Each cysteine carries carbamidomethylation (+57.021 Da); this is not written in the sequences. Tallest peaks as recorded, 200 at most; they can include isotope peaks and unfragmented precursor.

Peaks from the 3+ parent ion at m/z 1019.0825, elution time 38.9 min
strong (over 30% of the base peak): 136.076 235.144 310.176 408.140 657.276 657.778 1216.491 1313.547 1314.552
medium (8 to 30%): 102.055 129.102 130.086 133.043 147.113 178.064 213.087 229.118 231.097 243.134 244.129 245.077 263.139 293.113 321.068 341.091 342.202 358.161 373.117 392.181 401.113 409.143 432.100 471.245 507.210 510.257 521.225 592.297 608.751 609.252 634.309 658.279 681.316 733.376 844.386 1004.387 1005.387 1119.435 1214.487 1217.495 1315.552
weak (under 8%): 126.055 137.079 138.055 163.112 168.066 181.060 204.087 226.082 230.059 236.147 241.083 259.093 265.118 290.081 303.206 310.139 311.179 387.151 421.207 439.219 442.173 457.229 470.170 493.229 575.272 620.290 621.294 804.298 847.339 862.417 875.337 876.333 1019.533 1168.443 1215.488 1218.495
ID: VYEDLLEECCSTENPPDCYGNAEYK
Estimated confidence: confident
Error: +1.7 ppm
Intensity explained: 82%
From protein: Afamin (AFM, F7B3I5)
Residues: 376-400
Species: Equus caballus
Precursor neutral mass: 3054.226 Da
Ion assignments:
- 147.113: y1
- 310.176: y2
- 439.219: y3
- 510.257: y4
- 681.316: y6
- 844.386: y7
- 1119.435: y9
- 1216.491: y10
- 608.751: y10++
- 1313.547: y11
- 657.276: y11++
- 263.139: b2
- 392.181: b3
- 507.210: b4
- 620.290: b5
- 733.376: b6
- 862.417: b7
- 129.102: y1-H2O
- 130.086: y1-NH3
- 421.207: y3-H2O
- 493.229: y4-NH3
- 235.144: a2
- 592.297: a5
- 213.087: internal PD
- 229.118: internal DL
- 231.097: internal TE
- 241.083: internal EE-H2O
- 243.134: internal LE
- 245.077: internal ED
- 259.093: internal EE
- 265.118: internal YE-CO
- 290.081: internal EC
- 293.113: internal YE
- 310.139: internal PPD
- 321.068: internal CC
- 342.202: internal DLL
- 358.161: internal EDL
- 373.117: internal PDC
- 408.140: internal YED
- 470.170: internal PPDC
- 471.245: internal EDLL
- 521.225: internal YEDL
- 102.055: imm. E
- 133.043: imm. C(cam)
- 136.076: imm. Y
- 137.079: imm. Y isotope
- 236.147: a2 isotope
- 311.179: y2 isotope
- 409.143: internal YED isotope
- 609.252: y10++ isotope
- 621.294: b5 isotope
- 657.778: y11++ isotope
- 658.279: y11++ 2nd isotope
- 1217.495: y10 isotope
- 1218.495: y10 2nd isotope
- 1314.552: y11 isotope
- 1315.552: y11 2nd isotope

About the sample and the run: organism=Equus caballus. The sample: material: synovial fluid; extract: native (no depletion). The peptides result from digestion with trypsin. Measured on Q Exactive.